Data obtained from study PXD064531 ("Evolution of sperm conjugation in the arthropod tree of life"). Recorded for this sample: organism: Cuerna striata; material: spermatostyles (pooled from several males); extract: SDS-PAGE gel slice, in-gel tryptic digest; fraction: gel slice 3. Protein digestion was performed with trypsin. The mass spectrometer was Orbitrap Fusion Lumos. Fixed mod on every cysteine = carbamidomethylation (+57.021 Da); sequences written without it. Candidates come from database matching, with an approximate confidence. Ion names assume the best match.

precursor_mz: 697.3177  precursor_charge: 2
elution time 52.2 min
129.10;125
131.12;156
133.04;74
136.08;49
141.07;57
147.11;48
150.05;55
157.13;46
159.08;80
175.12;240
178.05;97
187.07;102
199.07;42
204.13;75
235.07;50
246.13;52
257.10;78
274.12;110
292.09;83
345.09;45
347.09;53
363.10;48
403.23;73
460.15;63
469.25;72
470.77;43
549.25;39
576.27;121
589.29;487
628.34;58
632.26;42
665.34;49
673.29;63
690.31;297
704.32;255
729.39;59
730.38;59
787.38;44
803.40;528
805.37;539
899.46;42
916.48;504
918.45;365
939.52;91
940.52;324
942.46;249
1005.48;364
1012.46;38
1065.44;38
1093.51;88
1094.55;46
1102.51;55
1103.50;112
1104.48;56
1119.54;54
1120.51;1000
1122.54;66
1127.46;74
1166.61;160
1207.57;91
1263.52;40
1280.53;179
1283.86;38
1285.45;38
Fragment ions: 175.12 = y1 +R, 403.23 = y3 +VE, 589.29 = y5 +GE, 704.32 = y6 +D, 805.37 = y7 +T, 918.45 = y8 +L, 1005.48 = y9 +S, 1120.51 = y10 +N(+0.98), 1280.53 = y11 +C, 274.12 = b2 +IC, 690.31 = b6, 1102.51 = y10-H2O, 1103.50 = y10-NH3, 1263.52 = y11-NH3, 632.26 = y11-NH3 2+, 673.29 = b6-NH3, 246.13 = a2, 159.08 = int GE-CO, 187.07 = int GE, 345.09 = int CN(+0.98)S-H2O, 363.10 = int CN(+0.98)S, 133.04 = Imm-C(cam)
Plausible peptides:
1. ICN(+0.98)SLTDGEVER - 99%
Modifications: deamidation on N3
Molecular formula: C55H92N16O24S
Theoretical neutral mass: 1392.6191 Da
Mass error: +1.2 ppm
Intensity explained: 53%
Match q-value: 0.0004
Precursor neutral mass: 1392.621 Da
Order taken from the database: G8-E9, V10-E11